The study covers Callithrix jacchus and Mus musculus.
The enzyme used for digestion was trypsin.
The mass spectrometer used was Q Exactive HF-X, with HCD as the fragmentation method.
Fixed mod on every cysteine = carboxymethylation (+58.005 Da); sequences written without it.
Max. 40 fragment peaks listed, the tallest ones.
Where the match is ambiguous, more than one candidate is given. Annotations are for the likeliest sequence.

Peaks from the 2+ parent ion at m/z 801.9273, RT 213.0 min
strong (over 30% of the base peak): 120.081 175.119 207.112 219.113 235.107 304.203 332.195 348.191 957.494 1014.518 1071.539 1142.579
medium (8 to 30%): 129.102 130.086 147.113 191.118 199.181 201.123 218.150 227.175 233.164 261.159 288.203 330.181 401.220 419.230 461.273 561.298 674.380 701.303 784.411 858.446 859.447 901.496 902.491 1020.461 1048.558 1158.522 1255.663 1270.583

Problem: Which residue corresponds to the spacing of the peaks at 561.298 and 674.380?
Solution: The observed gap, 113.082, agrees with the residue mass of leucine or isoleucine (L/I), 113.084.

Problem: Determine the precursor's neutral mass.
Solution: (m/z − 1.00728) × 2 = 1601.840 Da.

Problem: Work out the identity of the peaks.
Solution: y1 (175.119), y2 (288.203), y5 (561.298), y6 (674.380), y9 (957.494), y10 (1014.518), y11 (1071.539), y12 (1142.579), y13 (1255.663), b2 (235.107), b3 (348.191), b4 (461.273), b3-H2O (330.181), a2 (207.112), internal IL-CO (199.181), internal LS (201.123), internal IL (227.175), internal FI-CO (233.164), internal FI (261.159), immonium F (120.081)

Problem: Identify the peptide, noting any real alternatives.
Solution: {"SFILAGGPADLSGELR": 0.99}

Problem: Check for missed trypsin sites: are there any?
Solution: No, none.

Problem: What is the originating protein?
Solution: Disks large homolog 3 (Dlg3, P70175, Mus musculus), residues 430 to 445 (other genes whose proteins hold it: 5).